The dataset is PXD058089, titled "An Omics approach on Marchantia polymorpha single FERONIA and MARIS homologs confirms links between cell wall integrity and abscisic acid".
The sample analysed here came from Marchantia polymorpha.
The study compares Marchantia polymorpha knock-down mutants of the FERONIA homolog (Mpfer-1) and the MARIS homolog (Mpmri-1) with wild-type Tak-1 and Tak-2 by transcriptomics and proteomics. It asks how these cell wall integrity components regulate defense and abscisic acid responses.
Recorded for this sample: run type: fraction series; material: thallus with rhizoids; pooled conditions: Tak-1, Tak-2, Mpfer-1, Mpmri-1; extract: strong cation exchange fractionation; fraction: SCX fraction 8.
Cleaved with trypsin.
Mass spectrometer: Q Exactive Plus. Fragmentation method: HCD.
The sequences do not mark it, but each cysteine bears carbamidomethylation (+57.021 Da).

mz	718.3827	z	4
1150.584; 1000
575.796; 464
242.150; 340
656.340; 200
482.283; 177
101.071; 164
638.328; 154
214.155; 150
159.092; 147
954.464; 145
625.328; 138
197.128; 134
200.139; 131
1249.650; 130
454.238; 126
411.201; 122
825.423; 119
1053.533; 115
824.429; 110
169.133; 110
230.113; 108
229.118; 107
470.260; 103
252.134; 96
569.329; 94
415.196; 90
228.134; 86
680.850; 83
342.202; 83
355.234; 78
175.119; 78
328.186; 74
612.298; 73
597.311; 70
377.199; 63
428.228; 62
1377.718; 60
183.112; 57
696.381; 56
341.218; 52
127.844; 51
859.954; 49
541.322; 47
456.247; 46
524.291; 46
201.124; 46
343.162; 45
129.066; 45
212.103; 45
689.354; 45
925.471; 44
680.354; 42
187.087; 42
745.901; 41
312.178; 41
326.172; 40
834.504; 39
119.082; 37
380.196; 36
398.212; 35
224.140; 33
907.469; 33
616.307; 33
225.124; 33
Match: QIWLDPATQVDLIQVPVEEVDGLHR (prob. 99%)
Chemical formula: C129H204N34O40 | Monoisotopic mass: 2869.4974 Da | Explained intensity: 88% | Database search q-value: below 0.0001 | Order not shown by the fragments: Q1-I2, L4-D5, P6-A7, D11-L12, P16-V17, G22-L23
Annotated peaks: 1150.584 is y10+ | 575.796 is y10++ | 242.150 is b2+ | 656.340 is b5+ | 482.283 is y4+ | 101.071 is a1+ | 638.328 is b5-H2O+ | 214.155 is a2+ | 159.092 is imm W | 954.464 is y8+ | 625.328 is y11++ | 197.128 is int(VP) | 200.139 is int(QV-CO) | 1249.650 is y11+ | 411.201 is b3-NH3+ | 825.423 is y7+ | 1053.533 is b9+ | 824.429 is b7+ | 169.133 is int(VP-CO) | 230.113 is int(TQ) | 229.118 is int(LD) | 470.260 is int(DLIQ) | 415.196 is int(WLD) | 228.134 is int(QV) | 680.850 is y12-NH3++ | 342.202 is int(DLI) | 355.234 is int(LIQ) | 175.119 is y1+ | 328.186 is int(VDL) | 612.298 is int(PATQVD) | 597.311 is y5+ | 428.228 is b3+ | 1377.718 is y12+ | 696.381 is y6+ | 341.218 is int(IQV) | 859.954 is y15++ | 456.247 is int(QVDL) | 524.291 is b4-NH3+ | 201.124 is int(LD-CO) | 343.162 is int(QVD) | 212.103 is int(TQ-H2O) | 689.354 is y12++ | 925.471 is b8+ | 680.354 is y12-H2O++ | 745.901 is y13++ | 312.178 is y2+ | 326.172 is int(LDP) | 224.140 is b2-H2O+ | 907.469 is b8-H2O+ | 225.124 is b2-NH3+